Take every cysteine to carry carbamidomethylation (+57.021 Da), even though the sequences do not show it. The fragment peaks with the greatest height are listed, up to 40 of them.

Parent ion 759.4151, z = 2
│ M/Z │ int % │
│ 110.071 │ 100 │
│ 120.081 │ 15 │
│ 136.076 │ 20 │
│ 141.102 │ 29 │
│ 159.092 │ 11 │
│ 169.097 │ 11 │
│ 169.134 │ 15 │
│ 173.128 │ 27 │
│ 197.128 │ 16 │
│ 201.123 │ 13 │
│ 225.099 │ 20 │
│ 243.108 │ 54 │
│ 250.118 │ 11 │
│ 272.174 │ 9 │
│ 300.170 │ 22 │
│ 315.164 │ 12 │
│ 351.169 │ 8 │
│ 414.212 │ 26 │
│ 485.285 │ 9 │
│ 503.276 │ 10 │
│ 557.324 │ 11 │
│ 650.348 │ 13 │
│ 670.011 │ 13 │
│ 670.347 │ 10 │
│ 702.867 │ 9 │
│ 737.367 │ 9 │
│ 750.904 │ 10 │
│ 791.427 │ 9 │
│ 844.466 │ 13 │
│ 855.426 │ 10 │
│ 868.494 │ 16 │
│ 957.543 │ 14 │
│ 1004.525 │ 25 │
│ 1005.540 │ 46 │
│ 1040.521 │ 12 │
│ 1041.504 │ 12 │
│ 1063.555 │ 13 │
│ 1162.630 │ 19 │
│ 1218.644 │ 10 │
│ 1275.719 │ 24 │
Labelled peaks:
m/z 243.108: y2 +HS
m/z 868.494: y8
m/z 1005.540: y9 +H
m/z 503.276: y9++
m/z 1218.644: y11 +NV
m/z 702.867: y12++ +W
m/z 300.170: b2 +IW
m/z 414.212: b3 +N
m/z 650.348: b5 +VH
m/z 737.367: b6 +S
m/z 1063.555: b9 +VLN
m/z 1162.630: b10 +V
m/z 1275.719: b11 +L
m/z 225.099: y2-H2O
m/z 272.174: a2
m/z 750.904: parent-NH3++
m/z 110.071: imm. H
m/z 159.092: imm. W
Leading candidate: IWNVHSVLNVLHS
Confidence: 99%
Formula: C70H108N20O18
Source protein: Eukaryotic translation initiation factor 3 subunit L (EIF3L, Q9Y262)
Location: 221-233
Stretches of unproven order: V7-N9, H12-S13

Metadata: In terms of species, the sample is from Homo sapiens. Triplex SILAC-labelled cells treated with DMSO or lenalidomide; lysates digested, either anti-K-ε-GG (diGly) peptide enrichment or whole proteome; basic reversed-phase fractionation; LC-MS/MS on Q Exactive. Sample conditions: extract: diGly (K-epsilon-GG) ubiquitin remnant enrichment; method: triplex SILAC (light/medium/heavy), basic reversed-phase fractionation, Q Exactive; silac mix: light lenalidomide 1 uM, medium lenalidomide 0.1 uM, heavy DMSO; fraction: 3. Acquired with HCD fragmentation.